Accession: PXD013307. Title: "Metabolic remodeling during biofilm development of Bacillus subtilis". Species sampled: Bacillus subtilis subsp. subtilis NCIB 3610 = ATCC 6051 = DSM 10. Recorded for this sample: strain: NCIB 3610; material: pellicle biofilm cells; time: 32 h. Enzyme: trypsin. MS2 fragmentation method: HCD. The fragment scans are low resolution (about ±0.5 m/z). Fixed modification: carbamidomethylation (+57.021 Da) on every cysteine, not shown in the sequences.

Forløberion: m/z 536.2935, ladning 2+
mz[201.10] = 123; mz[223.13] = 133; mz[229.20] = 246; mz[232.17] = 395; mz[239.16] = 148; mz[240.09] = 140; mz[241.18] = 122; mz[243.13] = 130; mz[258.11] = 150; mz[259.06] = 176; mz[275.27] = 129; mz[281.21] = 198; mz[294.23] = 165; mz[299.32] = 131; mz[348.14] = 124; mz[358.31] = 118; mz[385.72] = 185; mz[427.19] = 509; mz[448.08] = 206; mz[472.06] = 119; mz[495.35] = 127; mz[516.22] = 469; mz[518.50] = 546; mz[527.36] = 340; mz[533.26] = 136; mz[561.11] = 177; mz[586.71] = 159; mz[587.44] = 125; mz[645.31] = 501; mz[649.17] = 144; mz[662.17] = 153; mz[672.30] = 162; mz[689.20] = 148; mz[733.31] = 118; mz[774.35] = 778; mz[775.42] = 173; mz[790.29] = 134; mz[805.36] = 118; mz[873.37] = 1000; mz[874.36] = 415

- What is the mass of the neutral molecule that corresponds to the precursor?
  Result 1070.572 Da; calc: (m/z − 1.00728) × 2.

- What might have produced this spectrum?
  VVVEEGINGR
Confidence in the match: 0.99

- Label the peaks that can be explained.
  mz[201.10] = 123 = n/a; mz[223.13] = 133 = n/a; mz[229.20] = 246 = n/a; mz[232.17] = 395 = y2; mz[239.16] = 148 = n/a; mz[240.09] = 140 = n/a; mz[241.18] = 122 = n/a; mz[243.13] = 130 = n/a; mz[258.11] = 150 = n/a; mz[259.06] = 176 = n/a; mz[275.27] = 129 = n/a; mz[281.21] = 198 = n/a; mz[294.23] = 165 = n/a; mz[299.32] = 131 = n/a; mz[348.14] = 124 = n/a; mz[358.31] = 118 = n/a; mz[385.72] = 185 = n/a; mz[427.19] = 509 = b4; mz[448.08] = 206 = n/a; mz[472.06] = 119 = n/a; mz[495.35] = 127 = n/a; mz[516.22] = 469 = y5; mz[518.50] = 546 = n/a; mz[527.36] = 340 = prec-H2O^2; mz[533.26] = 136 = n/a; mz[561.11] = 177 = n/a; mz[586.71] = 159 = n/a; mz[587.44] = 125 = n/a; mz[645.31] = 501 = y6; mz[649.17] = 144 = n/a; mz[662.17] = 153 = n/a; mz[672.30] = 162 = n/a; mz[689.20] = 148 = n/a; mz[733.31] = 118 = n/a; mz[774.35] = 778 = y7; mz[775.42] = 173 = y7 iso1; mz[790.29] = 134 = n/a; mz[805.36] = 118 = n/a; mz[873.37] = 1000 = y8; mz[874.36] = 415 = y8 iso1

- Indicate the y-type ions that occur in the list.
  y2, y5, y6, y7 and y8.

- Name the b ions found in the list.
  b4.

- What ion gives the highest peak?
  The signal at m/z 873.37 corresponds to y8, namely the last 8 residues (VEEGINGR), charge 1+.